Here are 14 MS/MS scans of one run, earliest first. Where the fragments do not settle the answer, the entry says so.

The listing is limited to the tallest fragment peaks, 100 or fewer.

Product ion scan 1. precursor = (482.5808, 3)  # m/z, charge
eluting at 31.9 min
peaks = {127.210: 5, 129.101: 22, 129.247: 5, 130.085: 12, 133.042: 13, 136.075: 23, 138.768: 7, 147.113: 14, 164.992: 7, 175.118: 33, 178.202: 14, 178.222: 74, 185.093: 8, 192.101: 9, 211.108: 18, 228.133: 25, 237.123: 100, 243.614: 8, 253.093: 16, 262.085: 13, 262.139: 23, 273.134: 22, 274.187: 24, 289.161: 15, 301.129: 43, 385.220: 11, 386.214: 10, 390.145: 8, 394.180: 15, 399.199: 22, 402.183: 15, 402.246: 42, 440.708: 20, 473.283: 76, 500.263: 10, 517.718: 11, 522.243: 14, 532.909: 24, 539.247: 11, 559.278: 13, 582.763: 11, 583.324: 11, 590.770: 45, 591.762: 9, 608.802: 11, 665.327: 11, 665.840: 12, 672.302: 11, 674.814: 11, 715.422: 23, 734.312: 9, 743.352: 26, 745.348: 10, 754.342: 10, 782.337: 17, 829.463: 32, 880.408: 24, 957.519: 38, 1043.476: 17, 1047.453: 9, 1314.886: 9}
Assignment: VQTC[Carbamidomethyl]QNK[GG]AQVR, 99%
Explained intensity: 30% | Backbone bonds with an ion: 9 of 10 | Taxon: Homo sapiens
Peak labels: 133.042 (immonium C(cam)) | 175.118 (y1) | 211.108 (b2-NH3) | 228.133 (b2) | 274.187 (y2) | 385.220 (y3-NH3) | 390.145 (int(QTC[Carbamidomethyl])) | 402.246 (y3) | 473.283 (y4) | 559.278 (y8^2) | 665.327 (y10-NH3^2) | 715.422 (y5) | 829.463 (y6) | 957.519 (y7)
Likely interfering peptide: TYHYHC[Carbamidomethyl]ALHDK, 3+, precursor 482.22. Ions: 147.113 (y1) | 262.139 (y2) | 399.199 (y3) | 743.352 (y6) | 880.408 (y7) | 1043.476 (y8)

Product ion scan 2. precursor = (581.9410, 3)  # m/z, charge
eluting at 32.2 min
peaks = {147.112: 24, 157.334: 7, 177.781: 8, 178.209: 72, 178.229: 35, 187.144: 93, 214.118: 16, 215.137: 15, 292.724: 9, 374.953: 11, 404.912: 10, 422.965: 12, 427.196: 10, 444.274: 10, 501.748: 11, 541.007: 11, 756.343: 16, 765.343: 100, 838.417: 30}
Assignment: LTC[Carbamidomethyl]ERC[Carbamidomethyl]SRNFC[Carbamidomethyl]IK, 60%
Peak labels: 147.112 (y1) | 187.144 (a2) | 215.137 (b2) | 756.343 (y11-H2O^2) | 765.343 (y11^2)

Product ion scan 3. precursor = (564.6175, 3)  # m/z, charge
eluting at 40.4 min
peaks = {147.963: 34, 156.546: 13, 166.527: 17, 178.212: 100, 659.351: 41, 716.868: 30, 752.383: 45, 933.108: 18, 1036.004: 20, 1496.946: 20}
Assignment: TSADGNEK[GG]KIEMVR, 35% or TSADGNEKK[GG]IEMVR, 25%
Positional isomers that this scan does not fully resolve.
Peak labels for the first candidate: 659.351 (y10^2) | 716.868 (y11^2) | 752.383 (y12^2)

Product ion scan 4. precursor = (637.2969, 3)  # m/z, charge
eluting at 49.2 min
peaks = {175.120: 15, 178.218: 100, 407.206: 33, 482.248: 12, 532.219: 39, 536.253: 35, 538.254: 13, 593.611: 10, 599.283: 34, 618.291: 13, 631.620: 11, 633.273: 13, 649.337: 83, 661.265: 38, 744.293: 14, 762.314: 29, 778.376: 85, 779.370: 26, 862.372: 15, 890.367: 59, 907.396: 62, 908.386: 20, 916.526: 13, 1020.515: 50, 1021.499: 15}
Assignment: RMEDETQK[GG]ELETMR, 99%
Explained intensity: 61% | Backbone bonds with an ion: 9 of 13 | Taxon: Homo sapiens
Peak labels: 175.120 (y1) | 407.206 (y3) | 532.219 (b4) | 536.253 (y4) | 631.620 (precursor-NH3^3) | 649.337 (y5) | 661.265 (b5) | 744.293 (b6-H2O) | 762.314 (b6) | 778.376 (y6) | 862.372 (a7) | 890.367 (b7) | 1020.515 (y7)

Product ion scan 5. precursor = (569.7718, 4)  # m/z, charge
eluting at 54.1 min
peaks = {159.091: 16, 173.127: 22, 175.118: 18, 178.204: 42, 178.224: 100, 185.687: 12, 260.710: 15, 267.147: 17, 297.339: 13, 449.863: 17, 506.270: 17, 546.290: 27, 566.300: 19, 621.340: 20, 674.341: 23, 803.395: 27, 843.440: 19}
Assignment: IQHLEFSC[Carbamidomethyl]SEK[GG]EQEIER, 90%
Explained intensity: 27% | Backbone bonds with an ion: 5 of 16 | Taxon: Homo sapiens
Peak labels: 175.118 (y1) | 546.290 (y4) | 621.340 (b5) | 674.341 (y5) | 803.395 (y6)

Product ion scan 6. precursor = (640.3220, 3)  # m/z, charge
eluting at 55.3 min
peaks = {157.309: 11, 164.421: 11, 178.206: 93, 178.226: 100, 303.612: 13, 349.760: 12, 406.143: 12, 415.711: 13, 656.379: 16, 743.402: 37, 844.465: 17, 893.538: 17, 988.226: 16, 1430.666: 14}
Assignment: LNEAK[GG]EEFTSGGPLGQK, 60%
Peak labels: 656.379 (y7) | 743.402 (y8) | 844.465 (y9)

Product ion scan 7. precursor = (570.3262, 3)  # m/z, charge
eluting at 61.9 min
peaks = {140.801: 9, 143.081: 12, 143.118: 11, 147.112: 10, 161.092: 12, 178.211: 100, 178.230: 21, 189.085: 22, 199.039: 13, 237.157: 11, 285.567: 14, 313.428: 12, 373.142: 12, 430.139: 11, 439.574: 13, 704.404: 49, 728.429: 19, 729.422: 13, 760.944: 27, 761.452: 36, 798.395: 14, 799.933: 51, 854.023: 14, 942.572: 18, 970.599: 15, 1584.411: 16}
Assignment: STIGAYFLKPK[GG]ELK, 85%
Explained intensity: 32% | Backbone bonds with an ion: 4 of 13 | Taxon: Homo sapiens
Peak labels: 147.112 (y1) | 161.092 (a2) | 189.085 (b2) | 704.404 (y11^2) | 728.429 (y5) | 760.944 (y12^2) | 761.452 (y12^2 M+1)

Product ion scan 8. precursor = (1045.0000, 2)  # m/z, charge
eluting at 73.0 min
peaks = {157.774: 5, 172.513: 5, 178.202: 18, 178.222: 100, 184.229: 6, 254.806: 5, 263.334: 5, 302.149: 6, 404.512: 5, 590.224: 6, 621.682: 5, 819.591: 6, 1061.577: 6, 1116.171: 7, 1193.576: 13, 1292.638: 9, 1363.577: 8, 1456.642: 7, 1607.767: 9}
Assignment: ATFYGEQVDYYK[GG]SYIK, 50% or ATFYGEQVDYYKSYIK[GG], 10%
Positional isomers that this scan does not fully resolve.
Peak labels for the first candidate: 302.149 (b3-H2O) | 1193.576 (y8) | 1292.638 (y9)

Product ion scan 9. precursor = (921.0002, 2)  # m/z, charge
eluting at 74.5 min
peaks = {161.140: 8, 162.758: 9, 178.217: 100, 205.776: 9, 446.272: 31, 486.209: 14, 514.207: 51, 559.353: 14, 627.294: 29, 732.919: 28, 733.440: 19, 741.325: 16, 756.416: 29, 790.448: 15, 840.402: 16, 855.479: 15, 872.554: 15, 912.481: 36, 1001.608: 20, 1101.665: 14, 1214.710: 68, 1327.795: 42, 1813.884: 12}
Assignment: DFNHINVELSLLGK[GG]K, 95%
Explained intensity: 62% | Backbone bonds with an ion: 8 of 14 | Taxon: Homo sapiens
Peak labels: 446.272 (y3) | 486.209 (a4) | 514.207 (b4) | 559.353 (y4) | 627.294 (b5) | 732.919 (y12^2) | 741.325 (b6) | 840.402 (b7) | 872.554 (y7) | 912.481 (precursor-NH3^2) | 1001.608 (y8) | 1214.710 (y10) | 1327.795 (y11)

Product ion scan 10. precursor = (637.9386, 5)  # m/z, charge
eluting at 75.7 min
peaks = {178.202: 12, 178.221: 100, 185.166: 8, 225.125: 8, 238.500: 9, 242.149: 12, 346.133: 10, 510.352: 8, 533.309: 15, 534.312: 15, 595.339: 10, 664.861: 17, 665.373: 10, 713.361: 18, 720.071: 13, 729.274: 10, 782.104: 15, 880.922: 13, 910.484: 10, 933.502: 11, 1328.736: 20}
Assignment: NAGNEQDLGIQYK[GG]ALKPEVDKLNIMAAK, 30% or NAGNEQDLGIQYKALK[GG]PEVDKLNIMAAK, 30%
Positional isomers that this scan does not fully resolve.
Peak labels for the first candidate: 533.309 (y5) | 664.861 (y12^2) | 729.274 (b7) | 782.104 (y20^3)

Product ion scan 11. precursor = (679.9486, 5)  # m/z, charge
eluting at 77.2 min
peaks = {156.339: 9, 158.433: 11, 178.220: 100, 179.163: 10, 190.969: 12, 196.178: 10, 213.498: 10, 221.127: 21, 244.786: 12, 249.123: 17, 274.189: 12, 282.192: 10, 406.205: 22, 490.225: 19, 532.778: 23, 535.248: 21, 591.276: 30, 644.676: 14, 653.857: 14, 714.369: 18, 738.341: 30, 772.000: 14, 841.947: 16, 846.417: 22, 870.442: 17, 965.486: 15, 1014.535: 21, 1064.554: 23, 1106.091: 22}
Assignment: LK[GG]ETAENSLKKPVTDC[Carbamidomethyl]VISVPSFFTDAER, 20% or LKETAENSLK[GG]KPVTDC[Carbamidomethyl]VISVPSFFTDAER, 20% or LKETAENSLKK[GG]PVTDC[Carbamidomethyl]VISVPSFFTDAER, 20%
Positional isomers that this scan does not fully resolve.
Peak labels for the first candidate: 490.225 (y4) | 535.248 (y9^2) | 591.276 (y5) | 714.369 (b18^3) | 738.341 (y6) | 1014.535 (b17^2) | 1106.091 (b19-NH3^2)

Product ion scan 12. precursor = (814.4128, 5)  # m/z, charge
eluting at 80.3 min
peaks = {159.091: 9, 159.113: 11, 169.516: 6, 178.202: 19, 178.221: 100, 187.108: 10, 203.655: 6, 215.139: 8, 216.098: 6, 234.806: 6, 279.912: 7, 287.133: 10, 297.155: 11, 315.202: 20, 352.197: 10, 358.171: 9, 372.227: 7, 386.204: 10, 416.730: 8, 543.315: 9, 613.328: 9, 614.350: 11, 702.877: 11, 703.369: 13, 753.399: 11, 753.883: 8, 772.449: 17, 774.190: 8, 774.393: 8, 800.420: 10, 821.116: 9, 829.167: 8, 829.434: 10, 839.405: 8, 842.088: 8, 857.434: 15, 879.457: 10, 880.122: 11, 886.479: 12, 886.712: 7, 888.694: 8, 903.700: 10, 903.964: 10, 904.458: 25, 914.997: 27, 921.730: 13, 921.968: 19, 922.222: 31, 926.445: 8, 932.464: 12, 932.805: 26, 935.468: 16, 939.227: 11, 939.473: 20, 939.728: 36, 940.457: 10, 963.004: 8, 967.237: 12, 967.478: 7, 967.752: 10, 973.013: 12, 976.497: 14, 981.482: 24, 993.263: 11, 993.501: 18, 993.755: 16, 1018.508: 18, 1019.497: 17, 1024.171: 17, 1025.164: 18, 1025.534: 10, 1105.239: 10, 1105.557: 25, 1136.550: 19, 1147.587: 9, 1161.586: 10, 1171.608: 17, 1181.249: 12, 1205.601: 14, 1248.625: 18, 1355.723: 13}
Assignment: VSQAAADLK[GG]QFC[Carbamidomethyl]LQNAQHDPLLTGVSSSTNPFRPQK, 90%
Explained intensity: 21% | Backbone bonds with an ion: 13 of 35
Peak labels: 159.113 (a2) | 187.108 (b2) | 297.155 (b3-H2O) | 372.227 (y3) | 386.204 (b4) | 702.877 (y13^2) | 753.399 (y14^2) | 772.449 (y6) | 886.479 (y7) | 914.997 (y17^2) | 932.464 (y25^3) | 932.805 (y25^3 M+1) | 981.482 (y26^3) | 1024.171 (y27^3) | 1161.586 (y10) | 1248.625 (y11)

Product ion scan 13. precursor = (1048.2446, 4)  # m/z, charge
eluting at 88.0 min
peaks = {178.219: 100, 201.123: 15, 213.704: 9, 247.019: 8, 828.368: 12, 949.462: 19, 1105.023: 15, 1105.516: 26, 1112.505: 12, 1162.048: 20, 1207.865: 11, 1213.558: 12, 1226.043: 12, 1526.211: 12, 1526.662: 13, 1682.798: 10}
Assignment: DLEAADAAALQAGNGEEEILPHC[Carbamidomethyl]NLQVFTYTC[Carbamidomethyl]DVGK[GG]R, 60%
Peak labels: 201.123 (a2) | 828.368 (b9) | 949.462 (y7) | 1105.023 (y17^2) | 1105.516 (y17^2 M+1) | 1112.505 (y8) | 1213.558 (y9)

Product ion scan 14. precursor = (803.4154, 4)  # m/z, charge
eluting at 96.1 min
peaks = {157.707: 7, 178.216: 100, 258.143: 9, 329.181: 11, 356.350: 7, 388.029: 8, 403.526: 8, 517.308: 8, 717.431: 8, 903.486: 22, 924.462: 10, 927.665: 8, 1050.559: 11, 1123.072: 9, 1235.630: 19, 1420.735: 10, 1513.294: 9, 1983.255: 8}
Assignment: SGLAIVSQHDLDQLQADAINAFGESLQK[GG]K, 90%
Explained intensity: 32% | Backbone bonds with an ion: 7 of 28 | Taxon: Homo sapiens
Peak labels: 258.143 (b3) | 329.181 (b4) | 517.308 (y3) | 717.431 (y5) | 903.486 (y7) | 1050.559 (y8) | 1235.630 (y10)

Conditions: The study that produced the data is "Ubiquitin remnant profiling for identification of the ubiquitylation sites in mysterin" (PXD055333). Sampled organism(s): Homo sapiens. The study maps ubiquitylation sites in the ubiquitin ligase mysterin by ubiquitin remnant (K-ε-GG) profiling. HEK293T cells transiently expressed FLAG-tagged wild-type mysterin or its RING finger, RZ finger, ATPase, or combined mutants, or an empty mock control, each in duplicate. The sample: strain: HEK293T; material: cells; genotype: mysterin ATPase mutant (K2426A/K2775A) overexpression; extract: K-ε-GG ubiquitin remnant peptide enrichment. For digestion, trypsin was used. These are HCD spectra acquired on Orbitrap Fusion Lumos.